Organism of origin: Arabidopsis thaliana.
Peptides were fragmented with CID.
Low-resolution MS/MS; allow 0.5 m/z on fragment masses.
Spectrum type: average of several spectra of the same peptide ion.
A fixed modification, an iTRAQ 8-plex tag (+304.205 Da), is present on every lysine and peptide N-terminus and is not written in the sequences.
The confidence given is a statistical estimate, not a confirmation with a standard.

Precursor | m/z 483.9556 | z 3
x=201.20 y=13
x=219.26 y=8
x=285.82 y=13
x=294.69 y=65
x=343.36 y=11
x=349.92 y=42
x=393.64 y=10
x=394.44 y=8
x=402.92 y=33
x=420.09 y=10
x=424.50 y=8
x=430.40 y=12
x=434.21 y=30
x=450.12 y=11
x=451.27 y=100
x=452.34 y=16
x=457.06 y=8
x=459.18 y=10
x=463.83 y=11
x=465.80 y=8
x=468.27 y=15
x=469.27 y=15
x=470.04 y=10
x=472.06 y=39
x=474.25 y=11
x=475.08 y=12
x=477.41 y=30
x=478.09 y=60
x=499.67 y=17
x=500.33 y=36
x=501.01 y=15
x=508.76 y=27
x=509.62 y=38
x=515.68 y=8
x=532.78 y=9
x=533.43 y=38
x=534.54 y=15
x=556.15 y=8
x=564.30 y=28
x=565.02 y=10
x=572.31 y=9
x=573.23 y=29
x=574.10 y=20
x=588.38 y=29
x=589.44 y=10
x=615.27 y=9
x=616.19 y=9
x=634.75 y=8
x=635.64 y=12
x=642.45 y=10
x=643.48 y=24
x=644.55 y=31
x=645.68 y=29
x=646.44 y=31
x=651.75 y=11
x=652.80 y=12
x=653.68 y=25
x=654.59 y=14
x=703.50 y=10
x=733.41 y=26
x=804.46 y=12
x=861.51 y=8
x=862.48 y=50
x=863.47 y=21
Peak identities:
451.27 y1+ +K
588.38 y2+ +H
294.69 y2++
703.50 y3+ +D
804.46 y4+ +T
402.92 y4++
459.18 y5++ +I
508.76 y6++ +V
434.21 b1+ +E
533.43 b2+ +V
646.44 b3+ +I
862.48 b5+ +TD
500.33 b6++ +H
478.09 precursor-H2O+++
452.34 y1+ 13C
534.54 b2+ 13C
589.44 y2+ 13C
863.47 b5+ 13C
Peptide: EVITDHK
Match probability: 99%
Theoretical neutral mass: 1448.8449 Da; Explained intensity: 45%; Bond coverage: 6 of 6; Protein: Malate dehydrogenase [NADP], chloroplastic (At5g58330, Q8H1E2); Location: 302-308; Residues whose order the peaks leave open: none